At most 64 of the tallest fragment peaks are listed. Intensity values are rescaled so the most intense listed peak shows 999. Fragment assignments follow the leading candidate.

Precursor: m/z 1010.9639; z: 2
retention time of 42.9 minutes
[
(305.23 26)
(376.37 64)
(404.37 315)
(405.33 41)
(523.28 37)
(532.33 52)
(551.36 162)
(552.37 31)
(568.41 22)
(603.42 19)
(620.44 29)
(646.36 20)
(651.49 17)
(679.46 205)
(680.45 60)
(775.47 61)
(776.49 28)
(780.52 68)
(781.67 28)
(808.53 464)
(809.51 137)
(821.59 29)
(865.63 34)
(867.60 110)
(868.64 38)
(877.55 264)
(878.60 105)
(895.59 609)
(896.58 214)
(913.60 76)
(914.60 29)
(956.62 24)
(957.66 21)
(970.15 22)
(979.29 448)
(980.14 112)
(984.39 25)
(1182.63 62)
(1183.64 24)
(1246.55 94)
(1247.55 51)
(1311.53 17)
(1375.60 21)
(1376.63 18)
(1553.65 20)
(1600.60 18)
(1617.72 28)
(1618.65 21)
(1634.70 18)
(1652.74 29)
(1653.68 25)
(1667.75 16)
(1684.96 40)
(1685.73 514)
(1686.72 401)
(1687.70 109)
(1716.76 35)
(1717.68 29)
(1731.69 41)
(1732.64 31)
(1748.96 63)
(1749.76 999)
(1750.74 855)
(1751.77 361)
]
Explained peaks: [(646.36, "y6"), (775.47, "y7 +E"), (404.37, "b1 +[iTRAQ8plex]-V"), (532.33, "b2 +Q"), (603.42, "b3 +A"), (821.59, "b4 +W[Dioxidation]"), (984.39, "b5 +Y"), (1246.55, "b7 +M[Oxidation]D"), (1375.60, "b8 +E"), (1634.70, "b11 +STA"), (1749.76, "b12 +D"), (1182.63, "y10-H2O"), (1600.60, "y13-NH3"), (1731.69, "b12-H2O"), (376.37, "a1"), (956.62, "a5"), (405.33, "b1 isotope"), (776.49, "y7 isotope"), (1183.64, "y10-H2O isotope"), (1247.55, "b7 isotope"), (1376.63, "b8 isotope"), (1750.74, "b12 isotope")]
Match: [iTRAQ8plex]-VQAW[Dioxidation]YM[Oxidation]DESTADPR
P(correct): 90%
Formula: C79[13C]7H129N22[15N]O31S
Theoretical neutral mass: 2019.9151 Da
Precursor mass error: -0.9 ppm
Backbone bonds with an ion: 9 of 13
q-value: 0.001
Source protein: Acireductone dioxygenase (Adi1, Q562C9)
Residues: 2-15
Measured neutral mass: 2019.913 Da
Residues the ladder does not order: M6-D7, S9-A11, P13-R14

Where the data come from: This one is from Rattus rattus. Sample conditions: material: INS-1E insulinoma cells; strain: INS-1E. The peptides come from proteins digested with trypsin. Fragmentation was carried out by CID, with LTQ Orbitrap Velos as the instrument. Fragment tolerance: 0.5 m/z.